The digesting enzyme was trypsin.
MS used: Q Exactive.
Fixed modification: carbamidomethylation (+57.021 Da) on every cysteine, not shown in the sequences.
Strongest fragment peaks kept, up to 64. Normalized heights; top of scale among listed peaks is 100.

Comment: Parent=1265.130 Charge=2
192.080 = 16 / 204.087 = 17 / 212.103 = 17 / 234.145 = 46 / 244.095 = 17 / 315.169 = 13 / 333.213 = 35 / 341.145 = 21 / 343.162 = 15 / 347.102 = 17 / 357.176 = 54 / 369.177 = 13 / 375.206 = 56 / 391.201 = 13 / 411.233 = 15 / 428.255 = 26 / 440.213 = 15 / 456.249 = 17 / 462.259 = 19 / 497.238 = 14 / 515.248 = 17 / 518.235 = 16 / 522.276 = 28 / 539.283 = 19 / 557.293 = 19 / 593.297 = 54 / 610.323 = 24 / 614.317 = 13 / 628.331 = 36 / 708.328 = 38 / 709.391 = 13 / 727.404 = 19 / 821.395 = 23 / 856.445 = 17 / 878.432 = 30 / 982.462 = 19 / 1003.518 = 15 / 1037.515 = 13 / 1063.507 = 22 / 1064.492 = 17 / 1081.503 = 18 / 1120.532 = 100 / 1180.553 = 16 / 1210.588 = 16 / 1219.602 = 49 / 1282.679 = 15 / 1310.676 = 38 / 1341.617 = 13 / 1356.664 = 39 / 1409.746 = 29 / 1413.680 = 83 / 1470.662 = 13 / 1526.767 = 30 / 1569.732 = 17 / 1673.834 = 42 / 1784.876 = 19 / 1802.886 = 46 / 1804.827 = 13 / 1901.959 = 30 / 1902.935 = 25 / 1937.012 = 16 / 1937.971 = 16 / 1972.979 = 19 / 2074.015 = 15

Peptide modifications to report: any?
Modifications to report: none.

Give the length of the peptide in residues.
The peptide is 25 residues long.

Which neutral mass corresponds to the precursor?
2528.245 Da, calculated as (m/z − 1.00728) × 2.

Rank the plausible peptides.
  LGADVTAVEFLGHVGGQGIDMEVSK | firm, 99%

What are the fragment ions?
1120.532 [y11]; 1413.680 [y14]; 357.176 [b4]; 593.297 [y5]; 1219.602 [y12]; 1802.886 [y17]; 234.145 [y2]; 1673.834 [y16]; 1356.664 [y13]; 1310.676 [b13]; 708.328 [y6]; 628.331 [b7]; 333.213 [y3]; 878.432 [y8]; 1901.959 [y18]; 1526.767 [y15]; 1409.746 [b14]; 610.323 [b7-H2O]; 821.395 [y7]; 1063.507 [y10]; 462.259 [y4]; 727.404 [b8]; 1972.979 [y19]; 539.283 [b6-H2O]; 1784.876 [y17-H2O]; 557.293 [b6]; 244.095 [int. GAD]; 856.445 [b9]; 456.249 [b5]; 1937.012 [b20]; 2074.015 [y20]; 343.162 [int. GADV]; 1282.679 [a13]; 1003.518 [b10]; 1037.515 [y20^2+]; 709.391 [b8-H2O]

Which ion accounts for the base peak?
m/z 1120.532 is assigned as y11, that is, the last 11 residues (GGQGIDMEVSK), charge 1+.

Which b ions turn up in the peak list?
b4, b5, b6, b7, b8, b9, b10, b13, b14 and b20.

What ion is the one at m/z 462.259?
Ion: y4. m/z: 462.259. Corresponds to the last 4 residues (EVSK), charge 1+.